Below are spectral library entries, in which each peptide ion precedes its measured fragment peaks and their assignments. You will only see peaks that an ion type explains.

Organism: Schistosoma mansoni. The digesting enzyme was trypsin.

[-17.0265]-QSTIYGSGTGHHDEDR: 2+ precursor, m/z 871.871
136.076   0.12 "Y immonium"; 175.119   0.37 "y1+"; 290.147   0.30 "y2+"; 385.209   0.46 "a4+"; 413.203   0.55 "b4+"; 419.188   0.11 "y3+"
534.218   0.11 "y4+"; 576.269   0.12 "b5+"; 671.275   0.31 "y5+"; 808.333   0.17 "y6+"; 865.357   0.13 "y7+"; 1023.422   0.42 "y9+"
1110.452   0.37 "y10+"; 1167.476   1.00 "y11+"; 1330.547   0.47 "y12+"
Match confidence: 99%

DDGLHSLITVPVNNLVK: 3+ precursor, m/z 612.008
129.102   0.11 "y1-H2O+"; 130.086   0.05 "y1-NH3+"; 147.113   0.08 "y1+"; 169.134   0.11 "int. VP-CO"; 197.128   0.08 "int. VP"; 225.098   0.02 "int. HS"
229.093   0.06 "int. NN"; 246.181   0.03 "y2+"; 288.082   0.02 "b3+"; 311.171   0.06 "int. PVN"; 342.177   0.09 "int. NNL"; 359.266   0.02 "y3+"
425.214   0.13 "int. PVNN"; 441.246   0.05 "int. VNNL"; 473.310   0.02 "y4+"; 510.229   0.06 "a5+"; 538.227   0.12 "b5+"; 538.298   0.20 "int. PVNNL"
570.325   0.03 "y5-NH3+"; 587.352   0.20 "y5+"; 607.247   0.10 "b6-H2O+"; 625.258   0.19 "b6+"; 637.367   0.06 "int. PVNNLV"; 686.420   0.17 "y6+"
710.347   0.07 "a7+"; 720.332   0.24 "b7-H2O+"; 738.341   0.29 "b7+"; 766.446   0.04 "y7-NH3+"; 783.471   1.00 "y7+"; 833.418   0.02 "b8-H2O+"
851.425   0.19 "b8+"; 882.537   0.02 "y8+"; 934.463   0.55 "b9-H2O+"; 952.479   0.09 "b9+"; 1033.527   0.05 "b10-H2O+"
Match confidence: 99%

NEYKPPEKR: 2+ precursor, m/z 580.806
84.081   0.17 "K-NH3 immonium"; 136.076   0.11 "Y immonium"; 175.119   0.05 "y1+"; 216.098   0.06 "a2+"; 244.093   0.16 "b2+"; 292.166   0.07 "int. YK"
303.215   0.05 "y2+"; 407.156   0.20 "b3+"; 452.252   0.07 "int. KPPE"; 626.363   1.00 "y5+"; 754.457   0.14 "y6+"
Match confidence: 99%